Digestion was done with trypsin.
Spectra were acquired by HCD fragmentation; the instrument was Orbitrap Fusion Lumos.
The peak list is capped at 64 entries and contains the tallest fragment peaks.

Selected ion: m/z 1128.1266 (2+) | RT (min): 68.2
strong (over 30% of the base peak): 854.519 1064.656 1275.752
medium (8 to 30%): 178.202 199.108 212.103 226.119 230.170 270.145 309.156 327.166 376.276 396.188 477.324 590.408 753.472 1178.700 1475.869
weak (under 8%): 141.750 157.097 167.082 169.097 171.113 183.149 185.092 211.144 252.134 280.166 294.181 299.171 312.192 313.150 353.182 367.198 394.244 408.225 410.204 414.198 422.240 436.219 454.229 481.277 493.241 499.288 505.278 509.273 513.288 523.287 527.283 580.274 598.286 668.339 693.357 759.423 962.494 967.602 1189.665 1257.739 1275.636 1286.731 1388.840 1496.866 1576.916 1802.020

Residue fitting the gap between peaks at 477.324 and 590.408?
A residue mass of 113.084, that of leucine or isoleucine (L/I), matches the observed gap of 113.084.

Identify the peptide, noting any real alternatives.
TPAPSPQTSLPNPITYLTK(tmt)
Certainty: 99%

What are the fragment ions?
1275.752 = y9 | 1064.656 = y7 | 854.519 = y5 | 753.472 = y4 | 477.324 = y2 | 590.408 = y3 | 376.276 = y1 | 230.170 = cleaved tag | 226.119 = PQ internal | 309.156 = PNP internal | 327.166 = PQT internal | 212.103 = PN internal | 199.108 = b2 | 270.145 = b3 | 1178.700 = y8 | 1475.869 = y11 | 171.113 = a2 | 1576.916 = y12 | 410.204 = PSPQ internal | 1388.840 = y10 | 454.229 = b5 | 252.134 = b3-H2O | 414.198 = SPQT internal | 294.181 = PIT-H2O internal | 185.092 = PS internal | 169.097 = PA internal | 367.198 = b4 | 167.082 = PS-H2O internal | 1802.020 = y14 | 157.097 = PS-CO internal | 523.287 = PNPIT internal | 312.192 = PIT internal | 527.283 = PQTSL internal | 211.144 = LP internal | 1257.739 = y9-H2O | 422.240 = LPNP internal | 353.182 = PAPS internal | 967.602 = y6 | 962.494 = b10-H2O | 183.149 = LP-CO internal | 313.150 = SPQ internal | 436.219 = b5-H2O | 598.286 = PSPQTS internal

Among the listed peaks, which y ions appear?
y1, y2, y3, y4, y5, y6, y7, y8, y9, y10, y11, y12 and y14.

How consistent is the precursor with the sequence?
The calculated m/z comes out at 1128.1279, for an error of -1.1 ppm.